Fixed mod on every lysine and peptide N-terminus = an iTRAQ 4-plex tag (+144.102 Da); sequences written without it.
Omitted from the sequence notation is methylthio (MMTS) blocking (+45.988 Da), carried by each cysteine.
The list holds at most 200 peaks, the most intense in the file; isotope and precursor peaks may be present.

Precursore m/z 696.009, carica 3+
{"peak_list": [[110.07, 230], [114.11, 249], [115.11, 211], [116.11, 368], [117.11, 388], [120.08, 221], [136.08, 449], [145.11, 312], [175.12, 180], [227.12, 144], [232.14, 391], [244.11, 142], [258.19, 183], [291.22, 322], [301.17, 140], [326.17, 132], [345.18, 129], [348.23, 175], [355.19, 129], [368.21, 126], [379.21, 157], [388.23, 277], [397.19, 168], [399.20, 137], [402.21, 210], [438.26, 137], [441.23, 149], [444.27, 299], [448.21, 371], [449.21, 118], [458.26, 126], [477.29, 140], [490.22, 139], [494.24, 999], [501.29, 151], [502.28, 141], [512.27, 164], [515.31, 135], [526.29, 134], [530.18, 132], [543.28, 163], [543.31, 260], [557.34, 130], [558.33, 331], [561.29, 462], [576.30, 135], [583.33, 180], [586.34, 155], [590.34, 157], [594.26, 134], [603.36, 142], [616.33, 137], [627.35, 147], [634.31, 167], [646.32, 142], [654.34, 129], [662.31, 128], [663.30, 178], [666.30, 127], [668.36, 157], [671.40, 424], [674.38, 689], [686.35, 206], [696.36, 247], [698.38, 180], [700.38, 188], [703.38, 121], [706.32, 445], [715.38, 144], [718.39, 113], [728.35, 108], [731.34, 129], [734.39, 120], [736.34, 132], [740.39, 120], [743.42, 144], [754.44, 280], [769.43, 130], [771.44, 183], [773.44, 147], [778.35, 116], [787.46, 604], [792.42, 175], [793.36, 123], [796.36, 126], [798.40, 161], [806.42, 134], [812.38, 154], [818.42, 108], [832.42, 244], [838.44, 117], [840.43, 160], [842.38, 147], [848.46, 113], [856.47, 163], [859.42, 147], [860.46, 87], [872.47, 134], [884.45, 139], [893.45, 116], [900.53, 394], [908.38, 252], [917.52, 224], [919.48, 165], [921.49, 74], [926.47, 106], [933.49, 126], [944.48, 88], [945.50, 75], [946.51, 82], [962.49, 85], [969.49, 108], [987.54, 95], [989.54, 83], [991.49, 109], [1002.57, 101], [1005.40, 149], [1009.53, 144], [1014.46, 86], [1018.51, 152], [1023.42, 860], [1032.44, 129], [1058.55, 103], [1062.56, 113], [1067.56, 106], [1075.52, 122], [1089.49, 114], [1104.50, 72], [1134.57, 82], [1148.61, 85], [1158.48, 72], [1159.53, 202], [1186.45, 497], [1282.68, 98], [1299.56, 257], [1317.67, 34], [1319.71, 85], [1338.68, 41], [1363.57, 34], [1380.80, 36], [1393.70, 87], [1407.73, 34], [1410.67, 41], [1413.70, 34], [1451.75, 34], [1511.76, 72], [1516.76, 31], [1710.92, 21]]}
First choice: SFDPDSDDYLILLSEGR [confident, 99%]
Modifications: only the fixed ones
Calculated monoisotopic mass: 2085.0024 Da
Backbone bonds with an ion: 13 of 16
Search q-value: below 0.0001
Source protein: Adenosylhomocysteinase (ahcY, A0A2W1K676)
Precursor neutral mass: 2085.005 Da
Residues whose order the peaks leave open: P4-D5, S14-G16
Peak identities:
114.11 tag reporter
115.11 tag reporter
116.11 tag reporter
117.11 tag reporter
120.08 Imm-F
136.08 Imm-Y
175.12 y1
232.14 b1
379.21 b2
448.21 y4
449.21 y4 isotope
494.24 b3
543.28 y5-H2O
561.29 y5
674.38 y6
706.32 b5
787.46 y7
793.36 b6
908.38 b7
1005.40 b8-H2O
1023.42 b8
1186.45 b9
1299.56 b10

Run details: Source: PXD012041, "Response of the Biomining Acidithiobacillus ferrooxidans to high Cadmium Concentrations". The sample was obtained from Acidithiobacillus ferrooxidans ATCC 53993. The sample: strain: ATCC 53993; material: cells; itraq mix: control (114), adapted to 100 mM CdSO4 (115), 60 min shock in 75 mM CdSO4 (116). Cleavage enzyme: trypsin. The mass spectrometer used for acquisition was TripleTOF 5600.